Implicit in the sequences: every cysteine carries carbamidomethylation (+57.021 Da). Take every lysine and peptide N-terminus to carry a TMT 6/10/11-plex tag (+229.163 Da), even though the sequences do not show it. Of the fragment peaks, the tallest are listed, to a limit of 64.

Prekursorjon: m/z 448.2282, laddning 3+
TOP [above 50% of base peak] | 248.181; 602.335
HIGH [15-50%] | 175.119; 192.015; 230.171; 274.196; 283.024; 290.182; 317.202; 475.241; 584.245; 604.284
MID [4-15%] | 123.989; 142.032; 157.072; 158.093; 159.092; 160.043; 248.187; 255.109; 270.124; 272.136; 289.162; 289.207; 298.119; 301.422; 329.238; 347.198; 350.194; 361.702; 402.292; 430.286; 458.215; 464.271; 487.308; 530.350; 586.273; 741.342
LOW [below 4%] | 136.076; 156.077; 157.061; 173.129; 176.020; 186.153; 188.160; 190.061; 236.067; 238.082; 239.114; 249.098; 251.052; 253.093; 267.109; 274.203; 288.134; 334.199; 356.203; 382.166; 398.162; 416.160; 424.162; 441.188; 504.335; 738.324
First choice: SLGDHEWNR
Conf.: 0.99
Next best: -
Modified residues: only the fixed ones
Observed mass: 1341.663 Da
Residues the ladder does not order: none
Fragment assignments: 158.093 = y1-NH3 | 159.092 = W immonium | 175.119 = y1 | 230.171 = tag ion | 272.136 = y2-NH3 | 289.162 = y2 | 289.207 = a1 | 317.202 = b1 | 402.292 = a2 | 430.286 = b2 | 458.215 = y3-NH3 | 475.241 = y3 | 487.308 = b3 | 586.273 = y4-H2O | 602.335 = b4 | 604.284 = y4 | 741.342 = y5

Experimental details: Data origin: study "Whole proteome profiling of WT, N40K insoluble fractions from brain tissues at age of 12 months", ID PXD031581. The specimen is from Mus musculus. Conditions of this sample: run type: fraction series; material: hippocampus; time: 12 months of age; extract: RIPA-insoluble fraction (8 M urea, 2% SDS); tmt mix: wild type and N40K transgenic; fraction: 36. Proteins were digested with trypsin. Measured on Q Exactive HF (HCD).